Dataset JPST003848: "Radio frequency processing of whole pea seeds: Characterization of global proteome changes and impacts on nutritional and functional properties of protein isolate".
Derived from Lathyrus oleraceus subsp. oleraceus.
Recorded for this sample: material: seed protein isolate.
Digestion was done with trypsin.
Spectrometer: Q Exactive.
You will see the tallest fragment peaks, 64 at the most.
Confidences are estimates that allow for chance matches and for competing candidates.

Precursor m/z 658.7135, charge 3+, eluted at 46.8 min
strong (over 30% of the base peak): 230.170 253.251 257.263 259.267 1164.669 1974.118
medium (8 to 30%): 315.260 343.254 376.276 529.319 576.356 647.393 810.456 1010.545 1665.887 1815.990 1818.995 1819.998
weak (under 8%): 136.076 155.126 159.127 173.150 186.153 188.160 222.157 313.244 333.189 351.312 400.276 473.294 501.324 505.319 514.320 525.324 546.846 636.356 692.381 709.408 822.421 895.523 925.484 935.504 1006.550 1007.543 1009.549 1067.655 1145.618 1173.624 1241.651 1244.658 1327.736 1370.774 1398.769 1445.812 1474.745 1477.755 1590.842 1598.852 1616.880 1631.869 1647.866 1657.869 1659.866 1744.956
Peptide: (tmt)-LGEYK(tmt)DYAAEK(tmt)
Match probability: 99%
Chemical formula: C82[13C]12H147N16[15N]3O26 | Mass error: +5.5 ppm | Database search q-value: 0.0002 | Precursor neutral mass: 1973.119 Da | Order taken from the database: none
Annotation:
ion	m/z
y(1)	376.276
y(2)	505.319
y(3)	576.356
y(4)	647.393
y(5)	810.456
y(6)	925.484
y(8)	1445.812
y(10)	1631.869
b(1)	343.254
b(2)	400.276
b(3)	529.319
b(4)	692.381
b(5)(2+)	525.324
b(6)	1164.669
b(7)	1327.736
b(8)	1398.769
b(10)	1598.852
a(1)	315.260
a(3)	501.324
a(8)	1370.774
precursor	1974.118
internal YK(tmt)D	636.356
imm(Y)	136.076
tag ion	230.170